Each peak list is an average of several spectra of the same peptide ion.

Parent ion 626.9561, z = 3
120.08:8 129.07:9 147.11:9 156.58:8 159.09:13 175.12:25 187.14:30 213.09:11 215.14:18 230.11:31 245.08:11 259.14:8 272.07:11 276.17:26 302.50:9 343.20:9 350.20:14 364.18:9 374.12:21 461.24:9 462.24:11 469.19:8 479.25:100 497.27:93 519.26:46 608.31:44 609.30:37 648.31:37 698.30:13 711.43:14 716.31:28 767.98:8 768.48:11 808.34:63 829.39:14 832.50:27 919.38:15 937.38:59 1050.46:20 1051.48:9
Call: TQIDEEIIEC(cam)EGWTR
Posterior probability: 99%
Mods: carbamidomethylation on C10
Elemental formula: C79H123N21O30S
Theoretical neutral mass: 1877.8465 Da
Matched intensity: 50%
Bonds covered: 11 of 14
Taxon: Escherichia coli
Order taken from the database: T1-Q2, D4-E6
Interpreted peaks: [(175.12, "y1"), (276.17, "y2"), (462.24, "y3"), (519.26, "y4"), (648.31, "y5"), (808.34, "y6"), (937.38, "y7"), (469.19, "y7(2+)"), (1050.46, "y8"), (230.11, "b2"), (343.20, "b3"), (716.31, "b6"), (829.39, "b7"), (259.14, "y2-NH3"), (919.38, "y7-H2O"), (213.09, "b2-NH3"), (698.30, "b6-H2O"), (245.08, "internal DE"), (374.12, "internal DEE"), (159.09, "imm(W)"), (1051.48, "y8+i")]

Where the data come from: Biological source: Escherichia coli. MS2 fragmentation method: HCD.